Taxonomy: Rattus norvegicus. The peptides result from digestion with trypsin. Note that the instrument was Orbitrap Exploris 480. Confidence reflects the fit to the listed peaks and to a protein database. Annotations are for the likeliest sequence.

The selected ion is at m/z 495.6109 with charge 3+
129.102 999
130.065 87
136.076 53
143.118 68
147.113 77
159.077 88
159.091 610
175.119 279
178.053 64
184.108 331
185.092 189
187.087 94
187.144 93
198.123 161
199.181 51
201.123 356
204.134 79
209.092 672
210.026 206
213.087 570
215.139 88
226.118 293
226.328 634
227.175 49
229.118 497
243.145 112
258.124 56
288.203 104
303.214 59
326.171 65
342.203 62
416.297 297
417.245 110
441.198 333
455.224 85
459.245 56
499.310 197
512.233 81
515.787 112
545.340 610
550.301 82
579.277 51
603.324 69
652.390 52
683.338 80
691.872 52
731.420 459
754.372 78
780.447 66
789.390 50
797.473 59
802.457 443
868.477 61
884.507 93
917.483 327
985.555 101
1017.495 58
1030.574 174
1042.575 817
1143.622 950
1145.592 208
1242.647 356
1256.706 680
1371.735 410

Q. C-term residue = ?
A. R, arginine.

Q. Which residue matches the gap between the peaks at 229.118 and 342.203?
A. Difference 113.085, in line with leucine or isoleucine (L/I) (residue mass 113.084).

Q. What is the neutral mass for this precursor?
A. Applying (m/z − 1.00728) × 3 yields 1483.811 Da.

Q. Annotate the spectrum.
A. {"y1 +R": 175.119, "y4 +PAR": 499.310, "y8": 797.473, "y9 +S": 884.507, "y10 +T": 985.555, "y11 +G": 1042.575, "y12 +T": 1143.622, "y13 +L": 1256.706, "y14 +D": 1371.735, "b2 +LD": 229.118, "b3 +L": 342.203, "y6-NH3": 652.390, "y8-NH3": 780.447, "a2": 201.123}

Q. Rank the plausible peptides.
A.
- LDLTGTSGAAVPARR, confident

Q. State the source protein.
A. Heat shock 70 kDa protein 12A (Hspa12a, A0A8I6A691), residues 642 to 656.

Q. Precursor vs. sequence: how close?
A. Calculated m/z 495.6108 implies an error of +0.1 ppm.

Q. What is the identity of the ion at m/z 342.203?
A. m/z 342.203 represents b3, namely the first 3 residues (LDL), charge 1+.